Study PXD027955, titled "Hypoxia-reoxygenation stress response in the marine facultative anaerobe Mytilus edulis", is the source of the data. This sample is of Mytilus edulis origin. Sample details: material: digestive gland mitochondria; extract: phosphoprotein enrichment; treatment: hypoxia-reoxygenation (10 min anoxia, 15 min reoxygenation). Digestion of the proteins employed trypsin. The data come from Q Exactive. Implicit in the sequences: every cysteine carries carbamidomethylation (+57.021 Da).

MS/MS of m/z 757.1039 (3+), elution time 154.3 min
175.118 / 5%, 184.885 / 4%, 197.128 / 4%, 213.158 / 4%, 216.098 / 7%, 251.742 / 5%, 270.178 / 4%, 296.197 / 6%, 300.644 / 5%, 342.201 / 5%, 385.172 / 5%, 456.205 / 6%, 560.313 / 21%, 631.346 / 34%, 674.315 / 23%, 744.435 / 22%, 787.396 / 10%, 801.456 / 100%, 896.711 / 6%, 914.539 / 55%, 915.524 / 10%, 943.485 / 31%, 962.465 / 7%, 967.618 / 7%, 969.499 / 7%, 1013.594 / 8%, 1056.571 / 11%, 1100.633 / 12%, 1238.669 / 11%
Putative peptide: LGVPGTEAAFLLSVIGIANTIGR
Chance of being right: 99%
Alternative assignments: none close
Formula: C103H173N27O30
Matched intensity: 78%
Bond coverage: 11 of 22
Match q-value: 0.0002
Protein: Major facilitator superfamily (MFS) profile domain-containing protein (MEDL_10382, A0A8S3QGH7)
Precursor neutral mass: 2268.290 Da
Order taken from the database: L1-V3, P4-F10, N19-G22
Peak labels:
175.118 / 5% = y1, 184.885 / 4% = ?, 197.128 / 4% = VP internal, 213.158 / 4% = VI internal, 216.098 / 7% = NT internal, 251.742 / 5% = ?, 270.178 / 4% = b3, 296.197 / 6% = ?, 300.644 / 5% = ?, 342.201 / 5% = ?, 385.172 / 5% = PGTE internal, 456.205 / 6% = PGTEA internal, 560.313 / 21% = y5, 631.346 / 34% = y6, 674.315 / 23% = ?, 744.435 / 22% = y7, 787.396 / 10% = ?, 801.456 / 100% = y8, 896.711 / 6% = ?, 914.539 / 55% = y9, 915.524 / 10% = ?, 943.485 / 31% = b10, 962.465 / 7% = ?, 967.618 / 7% = ?, 969.499 / 7% = ?, 1013.594 / 8% = y10, 1056.571 / 11% = b11, 1100.633 / 12% = y11, 1238.669 / 11% = b13-H2O